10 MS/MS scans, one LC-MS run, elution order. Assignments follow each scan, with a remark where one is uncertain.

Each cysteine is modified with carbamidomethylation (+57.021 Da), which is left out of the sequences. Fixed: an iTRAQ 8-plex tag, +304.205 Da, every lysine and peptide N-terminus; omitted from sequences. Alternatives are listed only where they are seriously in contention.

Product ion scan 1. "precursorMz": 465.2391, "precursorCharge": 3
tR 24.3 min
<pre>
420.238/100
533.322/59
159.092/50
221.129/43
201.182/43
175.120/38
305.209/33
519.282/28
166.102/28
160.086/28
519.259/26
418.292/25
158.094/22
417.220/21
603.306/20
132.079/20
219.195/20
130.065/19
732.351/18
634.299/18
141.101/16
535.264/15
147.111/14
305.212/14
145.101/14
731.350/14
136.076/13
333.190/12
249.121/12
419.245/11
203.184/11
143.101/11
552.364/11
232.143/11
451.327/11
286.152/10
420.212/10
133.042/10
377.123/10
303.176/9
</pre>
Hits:
  DLEEWNQR | 99%
Modified residues: only the fixed ones
Explained intensity: 40%
Order taken from the database: none
Matched peaks:
158.094: y1-NH3+
159.092: W immonium
175.120: y1+
286.152: y2-NH3+
303.176: y2+
305.212: intact tag
417.220: y3+
420.238: b1+
533.322: b2+
603.306: y4+
732.351: y5+

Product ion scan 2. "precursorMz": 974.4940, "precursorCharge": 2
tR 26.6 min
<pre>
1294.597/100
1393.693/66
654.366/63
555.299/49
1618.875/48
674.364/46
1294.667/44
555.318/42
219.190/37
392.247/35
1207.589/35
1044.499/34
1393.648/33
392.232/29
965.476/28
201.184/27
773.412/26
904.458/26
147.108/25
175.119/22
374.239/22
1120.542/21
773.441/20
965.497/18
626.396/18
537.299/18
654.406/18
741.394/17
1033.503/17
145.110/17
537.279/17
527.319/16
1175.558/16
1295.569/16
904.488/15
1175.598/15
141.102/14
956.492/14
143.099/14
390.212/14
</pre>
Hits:
  SYVSSSEMVGGGLASGR | 99%
Modified residues: only the fixed ones
Explained intensity: 56%
Order taken from the database: G10-L13, A14-G16
Matched peaks:
175.119: y1+
390.212: y4+
392.247: b1+
527.319: a2+
537.299: b2-H2O+
555.299: b2+
654.366: b3+
674.364: y8+
741.394: b4+
773.412: y9+
904.458: y10+
965.476: precursor-H2O++
1033.503: y11+
1044.499: b7+
1120.542: y12+
1175.558: b8+
1207.589: y13+
1294.597: y14+
1393.693: y15+

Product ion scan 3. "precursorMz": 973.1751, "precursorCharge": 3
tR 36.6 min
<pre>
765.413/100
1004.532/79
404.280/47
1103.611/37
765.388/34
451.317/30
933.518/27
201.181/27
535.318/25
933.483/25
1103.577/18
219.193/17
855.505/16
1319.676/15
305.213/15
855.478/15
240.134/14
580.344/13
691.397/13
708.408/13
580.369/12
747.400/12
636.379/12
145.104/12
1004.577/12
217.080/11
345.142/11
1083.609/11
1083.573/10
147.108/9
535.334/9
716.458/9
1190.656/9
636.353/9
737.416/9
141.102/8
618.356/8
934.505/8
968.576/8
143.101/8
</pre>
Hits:
  VMTEPAAVSEQSATQDLFQEK | 99%
Modified residues: only the fixed ones
Explained intensity: 68%
Order taken from the database: P5-A6, Q11-Q15
Matched peaks:
217.080: int(SE)
240.134: int(PAA)
305.213: intact tag
345.142: int(SEQ)
404.280: b1+
451.317: y1+
535.318: b2+
580.369: y2+
618.356: b3-H2O+
636.379: b3+
691.397: y3-NH3+
708.408: y3+
737.416: a4+
747.400: b4-H2O+
765.413: b4+
855.478: y4+
933.518: b6+
968.576: y5+
1004.532: b7+
1083.609: y6+
1103.611: b8+
1190.656: b9+
1319.676: b10+

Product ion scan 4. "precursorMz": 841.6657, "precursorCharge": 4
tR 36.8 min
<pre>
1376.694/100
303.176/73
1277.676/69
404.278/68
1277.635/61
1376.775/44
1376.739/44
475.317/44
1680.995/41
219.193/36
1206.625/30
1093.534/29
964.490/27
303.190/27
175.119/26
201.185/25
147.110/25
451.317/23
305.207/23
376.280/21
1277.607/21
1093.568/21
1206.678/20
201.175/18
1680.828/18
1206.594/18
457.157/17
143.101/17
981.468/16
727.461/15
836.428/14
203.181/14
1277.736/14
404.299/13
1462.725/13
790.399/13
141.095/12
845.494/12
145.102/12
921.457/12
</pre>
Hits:
  DVMSDEINNEETESPSQEFVNITK | 60%
  PAPVRDEDSTSSSSSDDDRAGTAPVLVTAR | 5%
Matched peaks, assuming the first:
451.317: y1+
981.468: b6+

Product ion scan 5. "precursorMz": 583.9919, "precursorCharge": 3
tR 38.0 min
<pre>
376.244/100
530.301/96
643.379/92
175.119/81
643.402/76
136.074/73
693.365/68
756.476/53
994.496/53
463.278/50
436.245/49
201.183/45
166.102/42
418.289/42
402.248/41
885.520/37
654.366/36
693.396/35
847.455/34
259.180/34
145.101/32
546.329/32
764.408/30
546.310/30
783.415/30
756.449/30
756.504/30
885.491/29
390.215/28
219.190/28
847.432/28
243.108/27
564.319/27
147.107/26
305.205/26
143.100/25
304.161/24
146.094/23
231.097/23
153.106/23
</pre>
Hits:
  ASTEATELLQNIR | 99%
Modified residues: only the fixed ones
Explained intensity: 50%
Order taken from the database: N11-I12
Matched peaks:
175.119: y1+
231.097: int(TE)
243.108: int(QN)
376.244: b1+
402.248: y3+
463.278: b2+
530.301: y4+
546.310: b3-H2O+
564.319: b3+
643.379: y5+
693.365: b4+
756.476: y6+
764.408: b5+
847.455: b6-H2O+
885.520: y7+
994.496: b7+

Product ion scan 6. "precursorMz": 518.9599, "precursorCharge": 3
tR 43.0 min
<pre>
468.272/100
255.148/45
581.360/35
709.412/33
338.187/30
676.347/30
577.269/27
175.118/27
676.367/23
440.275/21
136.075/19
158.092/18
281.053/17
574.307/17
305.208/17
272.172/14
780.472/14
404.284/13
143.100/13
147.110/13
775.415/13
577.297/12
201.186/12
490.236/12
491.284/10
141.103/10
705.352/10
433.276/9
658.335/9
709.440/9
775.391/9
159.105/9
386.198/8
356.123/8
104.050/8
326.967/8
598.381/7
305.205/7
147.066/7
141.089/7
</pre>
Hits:
  YLQAVVSSMPR | 99%
Modified residues: only the fixed ones
Explained intensity: 57%
Order taken from the database: S8-M9
Matched peaks:
136.075: Y immonium
158.092: y1-NH3+
175.118: y1+
255.148: y2-NH3+
272.172: y2+
440.275: a1+
468.272: b1+
490.236: y4+
577.269: y5+
581.360: b2+
658.335: y6-H2O+
676.347: y6+
709.412: b3+
775.415: y7+

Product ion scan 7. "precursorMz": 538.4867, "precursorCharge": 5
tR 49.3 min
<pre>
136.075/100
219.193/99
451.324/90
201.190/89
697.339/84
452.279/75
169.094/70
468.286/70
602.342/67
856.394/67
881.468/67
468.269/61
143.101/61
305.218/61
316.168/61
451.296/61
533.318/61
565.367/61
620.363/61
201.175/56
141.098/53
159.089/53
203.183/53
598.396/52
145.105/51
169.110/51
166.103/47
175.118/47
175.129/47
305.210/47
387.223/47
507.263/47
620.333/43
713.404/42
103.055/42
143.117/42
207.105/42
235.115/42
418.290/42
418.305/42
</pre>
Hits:
  YADDSFTPAFVSTVGIDFK | 90%
Modified residues: only the fixed ones
Explained intensity: 24%
Order taken from the database: A2-S5, F6-I16
Matched peaks:
136.075: Y immonium
305.210: intact tag
387.223: int(VSTV)
451.324: y1+
468.269: b1+
533.318: y7-H2O++
598.396: y2+
713.404: y3+
856.394: b5+

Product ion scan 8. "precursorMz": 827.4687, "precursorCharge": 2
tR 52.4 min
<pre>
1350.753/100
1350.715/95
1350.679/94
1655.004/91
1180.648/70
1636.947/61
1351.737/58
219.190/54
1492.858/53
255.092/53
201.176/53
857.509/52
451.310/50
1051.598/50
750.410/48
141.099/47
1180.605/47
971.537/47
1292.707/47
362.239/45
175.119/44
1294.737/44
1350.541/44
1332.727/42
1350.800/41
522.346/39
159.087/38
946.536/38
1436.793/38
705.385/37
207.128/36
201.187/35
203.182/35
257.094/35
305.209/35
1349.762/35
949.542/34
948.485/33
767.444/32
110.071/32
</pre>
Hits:
  GLETFSQLIWR | 90%
Modified residues: only the fixed ones
Explained intensity: 12%
Order taken from the database: L2-T4, F5-L8, I9-W10
Matched peaks:
175.119: y1+
362.239: b1+
949.542: y7+
1180.648: b8+
1292.707: y10+

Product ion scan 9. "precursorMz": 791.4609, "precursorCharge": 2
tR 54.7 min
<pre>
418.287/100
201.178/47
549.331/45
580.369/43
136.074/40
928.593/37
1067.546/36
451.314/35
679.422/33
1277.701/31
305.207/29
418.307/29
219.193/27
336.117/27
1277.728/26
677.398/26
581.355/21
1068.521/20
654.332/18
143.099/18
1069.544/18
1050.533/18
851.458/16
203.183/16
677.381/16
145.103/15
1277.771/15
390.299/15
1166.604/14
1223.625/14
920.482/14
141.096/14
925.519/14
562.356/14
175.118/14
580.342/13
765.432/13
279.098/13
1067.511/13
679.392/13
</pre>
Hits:
  SFDALLIELTR | 60%
Matched peaks:
175.118: y1+
654.332: b3+
928.593: y8+
Likely interfering peptide: IMQSSSEVGYDAMLGDFVNMVEK/4 at m/z 790.40, with b3+ 677.398, b5+ 851.458, b8+ 1166.604, b9+ 1223.625

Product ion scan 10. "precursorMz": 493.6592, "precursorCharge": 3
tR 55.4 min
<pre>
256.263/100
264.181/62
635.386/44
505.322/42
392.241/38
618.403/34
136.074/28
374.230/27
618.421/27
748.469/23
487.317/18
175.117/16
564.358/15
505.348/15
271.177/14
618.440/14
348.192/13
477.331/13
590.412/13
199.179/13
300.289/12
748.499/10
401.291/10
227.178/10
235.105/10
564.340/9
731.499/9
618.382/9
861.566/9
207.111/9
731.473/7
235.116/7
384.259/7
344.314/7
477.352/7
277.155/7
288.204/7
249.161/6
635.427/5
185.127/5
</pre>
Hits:
  SLLLLAYLIR | 99%
Modified residues: only the fixed ones
Explained intensity: 53%
Order taken from the database: none
Matched peaks:
136.074: Y immonium
175.117: y1+
185.127: int(LA)
199.179: int(LL-CO)
227.178: int(LL)
249.161: int(YL-CO)
271.177: y2-NH3+
277.155: int(YL)
288.204: y2+
348.192: int(LAY)
384.259: y3-NH3+
392.241: b1+
401.291: y3+
477.331: a2+
487.317: b2-H2O+
505.322: b2+
564.358: y4+
590.412: a3+
618.421: b3+
635.386: y5+
731.499: b4+
748.469: y6+
861.566: y7+

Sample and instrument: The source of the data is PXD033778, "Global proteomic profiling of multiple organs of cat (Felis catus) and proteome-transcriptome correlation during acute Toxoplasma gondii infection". Organism: Felis catus. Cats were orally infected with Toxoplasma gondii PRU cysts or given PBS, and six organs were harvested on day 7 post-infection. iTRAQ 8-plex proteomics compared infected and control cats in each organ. The protease here was trypsin. Mass spectrometer used: TripleTOF 5600.